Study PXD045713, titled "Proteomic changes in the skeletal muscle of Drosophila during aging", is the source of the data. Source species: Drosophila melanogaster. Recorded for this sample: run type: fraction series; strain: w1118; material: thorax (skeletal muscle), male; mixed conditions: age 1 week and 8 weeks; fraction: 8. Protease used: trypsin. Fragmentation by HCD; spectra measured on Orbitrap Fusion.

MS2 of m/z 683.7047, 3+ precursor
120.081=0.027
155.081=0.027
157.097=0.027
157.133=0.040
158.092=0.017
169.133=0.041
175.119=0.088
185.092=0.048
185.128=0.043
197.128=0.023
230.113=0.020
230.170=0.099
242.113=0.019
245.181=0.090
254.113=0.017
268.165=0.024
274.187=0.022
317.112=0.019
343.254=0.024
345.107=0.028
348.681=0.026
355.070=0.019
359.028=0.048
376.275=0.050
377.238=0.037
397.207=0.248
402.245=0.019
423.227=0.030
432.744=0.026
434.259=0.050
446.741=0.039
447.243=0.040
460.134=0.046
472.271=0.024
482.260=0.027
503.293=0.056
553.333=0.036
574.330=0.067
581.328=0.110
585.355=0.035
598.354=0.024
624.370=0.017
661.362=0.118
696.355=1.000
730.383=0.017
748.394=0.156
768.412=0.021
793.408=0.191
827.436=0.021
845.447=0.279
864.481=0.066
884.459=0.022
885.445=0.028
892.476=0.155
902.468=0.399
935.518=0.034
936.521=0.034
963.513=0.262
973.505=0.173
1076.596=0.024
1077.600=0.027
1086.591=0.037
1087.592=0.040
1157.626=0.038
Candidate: (tmt)-FGFDPVALAGPSSATQVR
Chance of being right: 99%
Could also be: none
Molecular formula: C90[13C]4H146N23[15N]O27
Error: +1.4 ppm
Share of listed intensity explained: 83%
Cleavages seen: 17 of 17
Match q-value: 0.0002
From protein: Uncharacterized protein, isoform D (Dmel\CG13606, A0A0B4LIJ3)
Residues the ladder does not order: none
Matched peaks: [(120.081, "imm. F"), (155.081, "int GP"), (157.097, "int PS-CO"), (157.133, "int AL-CO"), (158.092, "y1-NH3"), (169.133, "int PV-CO"), (175.119, "y1"), (185.092, "int PS"), (185.128, "int AL"), (197.128, "int PV"), (230.113, "int TQ"), (230.170, "whole tag"), (242.113, "int GPS"), (268.165, "int PVA"), (274.187, "y2"), (377.238, "b1"), (402.245, "y3"), (423.227, "y8^2"), (434.259, "b2"), (503.293, "y4"), (553.333, "a3"), (574.330, "y5"), (581.328, "b3"), (661.362, "y6"), (696.355, "b4"), (730.383, "y7-H2O"), (748.394, "y7"), (793.408, "b5"), (827.436, "y8-H2O"), (845.447, "y8"), (864.481, "a6"), (884.459, "y9-H2O"), (885.445, "y9-NH3"), (892.476, "b6"), (902.468, "y9"), (935.518, "a7"), (936.521, "a7 13C"), (963.513, "b7"), (973.505, "y10"), (1076.596, "b8"), (1077.600, "b8 13C"), (1086.591, "y11"), (1087.592, "y11 13C"), (1157.626, "y12")]